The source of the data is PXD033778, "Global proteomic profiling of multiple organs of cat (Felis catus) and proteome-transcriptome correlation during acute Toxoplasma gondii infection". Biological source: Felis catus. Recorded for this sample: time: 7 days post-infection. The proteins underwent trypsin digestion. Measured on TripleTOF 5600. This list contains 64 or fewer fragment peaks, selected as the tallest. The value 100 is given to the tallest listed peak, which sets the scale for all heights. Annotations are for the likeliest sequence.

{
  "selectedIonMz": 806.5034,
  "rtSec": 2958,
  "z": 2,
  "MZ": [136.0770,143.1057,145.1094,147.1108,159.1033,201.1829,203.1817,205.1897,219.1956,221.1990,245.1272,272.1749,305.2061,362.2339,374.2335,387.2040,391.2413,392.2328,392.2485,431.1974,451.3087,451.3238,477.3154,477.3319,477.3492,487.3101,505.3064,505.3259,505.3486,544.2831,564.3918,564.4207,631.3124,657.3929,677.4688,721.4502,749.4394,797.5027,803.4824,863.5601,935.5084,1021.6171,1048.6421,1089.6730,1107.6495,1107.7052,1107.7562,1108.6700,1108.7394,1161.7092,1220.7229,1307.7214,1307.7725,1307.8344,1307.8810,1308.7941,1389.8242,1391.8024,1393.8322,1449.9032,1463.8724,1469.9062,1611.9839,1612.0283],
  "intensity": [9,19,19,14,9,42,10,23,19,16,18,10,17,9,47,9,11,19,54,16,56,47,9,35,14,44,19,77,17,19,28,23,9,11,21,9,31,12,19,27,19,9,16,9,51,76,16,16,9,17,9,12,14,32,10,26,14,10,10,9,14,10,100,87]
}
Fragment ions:
y1 +K[+304.2054]	451.3238
y2 +L	564.3918
y4 +WI	863.5601
y6 +PF	1107.7052
b1 +[+304.2054]-S	392.2485
b2 +I	505.3259
b4 +PF	749.4394
b7 +WIL	1161.7092
b2-H2O	487.3101
a2	477.3319
precursor-H2O(2+)	797.5027
Sequences that fit:
1. [+304.2054]-SIPFWILK[+304.2054] | 0.95
Modifications: an iTRAQ 8-plex tag on the N-terminus and an iTRAQ 8-plex tag on K8 | Error: -5.4 ppm | Share of listed intensity explained: 30% | Bond coverage: 5 of 7 | Taxon: Felis catus | Order not fixed by the main ion series: P3-F4, W5-I6